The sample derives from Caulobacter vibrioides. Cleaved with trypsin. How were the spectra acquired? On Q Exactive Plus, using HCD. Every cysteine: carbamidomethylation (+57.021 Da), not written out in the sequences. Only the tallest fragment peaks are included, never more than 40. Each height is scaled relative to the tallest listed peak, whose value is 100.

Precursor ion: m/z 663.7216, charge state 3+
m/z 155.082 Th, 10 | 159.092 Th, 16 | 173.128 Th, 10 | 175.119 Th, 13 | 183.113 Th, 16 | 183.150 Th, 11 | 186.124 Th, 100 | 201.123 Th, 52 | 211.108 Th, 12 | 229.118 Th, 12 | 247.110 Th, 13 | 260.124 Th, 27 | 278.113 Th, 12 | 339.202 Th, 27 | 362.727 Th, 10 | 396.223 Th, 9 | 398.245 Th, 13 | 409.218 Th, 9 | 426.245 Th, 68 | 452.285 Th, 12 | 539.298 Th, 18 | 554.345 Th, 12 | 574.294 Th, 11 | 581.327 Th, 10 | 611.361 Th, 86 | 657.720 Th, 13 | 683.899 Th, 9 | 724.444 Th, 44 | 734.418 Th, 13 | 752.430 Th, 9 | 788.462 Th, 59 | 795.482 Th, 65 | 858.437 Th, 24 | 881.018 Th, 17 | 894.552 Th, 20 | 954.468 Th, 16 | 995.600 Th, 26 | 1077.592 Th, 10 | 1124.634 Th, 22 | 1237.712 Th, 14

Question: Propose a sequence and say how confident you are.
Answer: EVGKPLQIETVAIGKPGPR - 99%

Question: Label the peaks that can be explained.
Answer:
  175.119 y(1)
  426.245 y(4)
  554.345 y(5)
  611.361 y(6)
  724.444 y(7)
  362.727 y(7)++
  795.482 y(8)
  398.245 y(8)++
  894.552 y(9)
  995.600 y(10)
  1124.634 y(11)
  1237.712 y(12)
  788.462 y(15)++
  881.018 y(17)++
  229.118 b(2)
  752.430 b(7)
  409.218 y(4)-NH3
  211.108 b(2)-H2O
  396.223 b(4)-H2O
  734.418 b(7)-H2O
  1077.592 b(10)-H2O
  539.298 b(10)-H2O++
  201.123 a(2)
  657.720 p-H2O+++
  155.082 int. PG
  186.124 int. GK
  339.202 int. PLQ
  452.285 int. PLQI
  581.327 int. PLQIE